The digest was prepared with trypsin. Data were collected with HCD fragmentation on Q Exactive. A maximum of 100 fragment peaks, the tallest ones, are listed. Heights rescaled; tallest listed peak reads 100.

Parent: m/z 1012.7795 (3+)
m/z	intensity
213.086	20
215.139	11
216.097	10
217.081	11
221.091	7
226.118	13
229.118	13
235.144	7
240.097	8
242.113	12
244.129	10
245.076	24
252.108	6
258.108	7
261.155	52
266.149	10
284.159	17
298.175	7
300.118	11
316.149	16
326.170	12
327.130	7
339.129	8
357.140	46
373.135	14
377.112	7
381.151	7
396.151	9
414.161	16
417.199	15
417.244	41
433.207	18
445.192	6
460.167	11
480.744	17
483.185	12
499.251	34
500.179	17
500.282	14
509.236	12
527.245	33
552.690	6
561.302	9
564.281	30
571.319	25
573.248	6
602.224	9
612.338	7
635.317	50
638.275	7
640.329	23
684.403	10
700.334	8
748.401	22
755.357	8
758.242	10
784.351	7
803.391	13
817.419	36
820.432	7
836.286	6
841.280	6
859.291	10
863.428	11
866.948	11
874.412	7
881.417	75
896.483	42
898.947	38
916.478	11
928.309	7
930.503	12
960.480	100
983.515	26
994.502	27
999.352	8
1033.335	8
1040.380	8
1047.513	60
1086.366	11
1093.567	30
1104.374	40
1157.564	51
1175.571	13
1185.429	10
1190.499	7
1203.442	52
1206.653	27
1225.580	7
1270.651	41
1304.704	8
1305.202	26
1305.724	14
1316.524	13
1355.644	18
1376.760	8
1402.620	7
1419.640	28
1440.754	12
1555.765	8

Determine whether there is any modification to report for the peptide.
Yes, report carbamidomethylation on C5, propionamide on C8 and oxidation on M23.

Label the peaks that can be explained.
261.155 y(2) +NK; 417.244 y(4) +GV; 564.281 y(5) +M[Oxidation]; 635.317 y(6) +A; 748.401 y(7) +I; 863.428 y(8) +D; 960.480 y(9) +P; 480.744 y(9)(2+); 1047.513 y(10) +S; 1175.571 y(11) +Q; 1419.640 y(13) +DE; 221.091 b(2) +YG; 483.185 b(4) +FD; 758.242 b(6) +C[Carbamidomethyl]D; 859.291 b(7) +T; 1033.335 b(8) +C[Propionamide]; 1104.374 b(9) +A; 1203.442 b(10) +V; 1316.524 b(11) +L; 244.129 y(2)-17; 500.282 y(5)-64; 571.319 y(6)-64; 684.403 y(7)-64; 896.483 y(9)-64; 983.515 y(10)-64; 1157.564 y(11)-18; 1355.644 y(13)-64; 1402.620 y(13)-17; 1555.765 y(15)-64; 841.280 b(7)-18; 1086.366 b(9)-18; 1185.429 b(10)-18; 300.118 internal SPD; 316.149 internal SID; 326.170 internal PDI; 373.135 internal DEQ; 377.112 internal C[Carbamidomethyl]DT; 417.199 internal TSID; 445.192 internal SIDE; 460.167 internal DEQS

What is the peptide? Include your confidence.
YGFDC[Carbamidomethyl]DTC[Propionamide]AVLTSIDEQSPDIAM[Oxidation]GVNK 0.90

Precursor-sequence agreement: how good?
We calculate m/z 1012.7806, so the error is -1.0 ppm.

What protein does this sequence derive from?
S-adenosylmethionine synthase (metK, A3DHM4, Acetivibrio thermocellus), residues 83 to 109.

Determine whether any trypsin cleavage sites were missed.
No, none.

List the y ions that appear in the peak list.
y2, y4, y5, y6, y7, y8, y9, y10, y11 and y13.